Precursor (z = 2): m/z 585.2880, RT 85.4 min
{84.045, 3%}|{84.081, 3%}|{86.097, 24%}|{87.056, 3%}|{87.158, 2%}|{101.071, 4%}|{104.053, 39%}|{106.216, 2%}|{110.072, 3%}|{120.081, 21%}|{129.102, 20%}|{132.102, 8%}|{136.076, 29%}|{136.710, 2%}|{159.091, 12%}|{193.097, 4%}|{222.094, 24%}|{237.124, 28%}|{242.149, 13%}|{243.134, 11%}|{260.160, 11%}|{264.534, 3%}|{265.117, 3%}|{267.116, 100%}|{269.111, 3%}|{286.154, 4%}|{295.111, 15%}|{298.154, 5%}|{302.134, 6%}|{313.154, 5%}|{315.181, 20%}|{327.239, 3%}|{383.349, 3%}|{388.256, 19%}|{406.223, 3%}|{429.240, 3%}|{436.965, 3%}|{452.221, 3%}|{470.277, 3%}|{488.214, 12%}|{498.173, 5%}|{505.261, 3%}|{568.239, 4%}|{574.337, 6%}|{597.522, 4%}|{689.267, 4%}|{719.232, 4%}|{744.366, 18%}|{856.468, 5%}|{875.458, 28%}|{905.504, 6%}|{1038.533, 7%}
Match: MYSDVWKQL
Posterior probability: 99%
Could also be: none found
Mods: none | Molecular formula: C54H80N12O15S | Monoisotopic mass: 1168.5587 Da | Mass error: +2.4 ppm | Cleavages seen: 6 of 8 | Source protein: RUN and FYVE domain-containing protein 1 (RUFY1, Q96T51) | Location: 399-407 | Precursor neutral mass: 1168.561 Da | Order not shown by the fragments: S3-V5
Annotation: [(84.045, "imm Q-17"), (84.081, "imm K-17"), (86.097, "imm L/I"), (101.071, "imm Q"), (104.053, "imm M"), (132.102, "y1"), (136.076, "imm Y"), (159.091, "imm W"), (242.149, "y2-18"), (243.134, "y2-17"), (260.160, "y2"), (267.116, "a2"), (286.154, "internal VW"), (295.111, "b2"), (302.134, "internal SDV"), (315.181, "internal WK"), (388.256, "y3"), (488.214, "internal SDVW"), (574.337, "y4"), (875.458, "y7"), (1038.533, "y8")]

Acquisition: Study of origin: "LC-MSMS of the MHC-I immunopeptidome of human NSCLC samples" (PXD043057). The sample analysed here came from Homo sapiens. Sample conditions: material: lung tumor tissue; clinical group: non-small cell lung carcinoma; extract: MHC class I immunoprecipitation (W6/32), eluted peptides. The workflow contained no protease digestion step. Tandem mass spectra were obtained on orbitrap.